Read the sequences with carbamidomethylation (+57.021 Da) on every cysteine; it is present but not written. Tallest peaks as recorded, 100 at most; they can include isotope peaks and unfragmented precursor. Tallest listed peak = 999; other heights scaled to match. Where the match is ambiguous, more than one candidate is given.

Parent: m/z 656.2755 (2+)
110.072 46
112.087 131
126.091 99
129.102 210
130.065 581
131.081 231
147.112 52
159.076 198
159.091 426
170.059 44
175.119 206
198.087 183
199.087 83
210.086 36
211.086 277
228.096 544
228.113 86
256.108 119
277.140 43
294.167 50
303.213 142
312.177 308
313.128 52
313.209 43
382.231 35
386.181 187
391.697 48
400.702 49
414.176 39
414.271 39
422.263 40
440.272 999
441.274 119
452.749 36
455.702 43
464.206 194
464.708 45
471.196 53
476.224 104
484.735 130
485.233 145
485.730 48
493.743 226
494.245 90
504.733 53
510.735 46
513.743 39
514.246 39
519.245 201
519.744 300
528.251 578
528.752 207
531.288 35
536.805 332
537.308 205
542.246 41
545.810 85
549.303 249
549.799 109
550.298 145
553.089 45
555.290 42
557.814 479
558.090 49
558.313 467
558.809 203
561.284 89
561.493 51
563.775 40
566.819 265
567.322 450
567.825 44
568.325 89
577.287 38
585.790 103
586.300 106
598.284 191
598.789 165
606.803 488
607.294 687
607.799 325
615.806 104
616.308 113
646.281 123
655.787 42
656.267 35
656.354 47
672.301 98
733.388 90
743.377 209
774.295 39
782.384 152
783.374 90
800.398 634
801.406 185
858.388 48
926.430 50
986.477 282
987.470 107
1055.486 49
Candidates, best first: {"SAS[+79.9663]WGSTDHRK": "secure"}
Modified residues: phosphorylation on S3
Elemental formula: C51H79N18O21P
Backbone bonds with an ion: 7 of 10
Protein match: Protein FAM117A (FAM117A, Q9C073)
Organism: Homo sapiens
Order not shown by the fragments: S1-A2, S6-D8
Identified fragments: 147.112: y(1), 303.213: y(2), 440.272: y(3), 743.377: y(6), 800.398: y(7), 400.702: y(7)^2, 986.477: y(8), 493.743: y(8)^2, 159.076: b(2), 129.102: y(1)-H2O, 422.263: y(3)-H2O, 782.384: y(7)-H2O, 783.374: y(7)-NH3, 391.697: y(7)-H2O^2, 484.735: y(8)-H2O^2, 485.233: y(8)-NH3^2, 528.251: y(9)-H3PO4^2, 563.775: y(10)-H3PO4^2, 228.096: b(3)-H3PO4, 414.176: b(4)-H3PO4, 471.196: b(5)-H3PO4, 774.295: b(8)-H3PO4, 131.081: a(2), 294.167: internal-HR, 110.072: imm. H, 112.087: imm. R-NH3, 159.091: imm. W, 441.274: y(3) M+1, 485.730: y(8)-NH3^2 M+1, 494.245: y(8)^2 M+1, 528.752: y(9)-H3PO4^2 M+1, 801.406: y(7) M+1

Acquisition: The sample was taken from Homo sapiens. Conditions of this sample: health: multiple myeloma; strain: AMO-1; extract: phosphopeptide enrichment (Fe3+-IMAC). The digesting enzyme was trypsin. Tandem mass spectra were obtained on Q Exactive Plus by means of HCD fragmentation.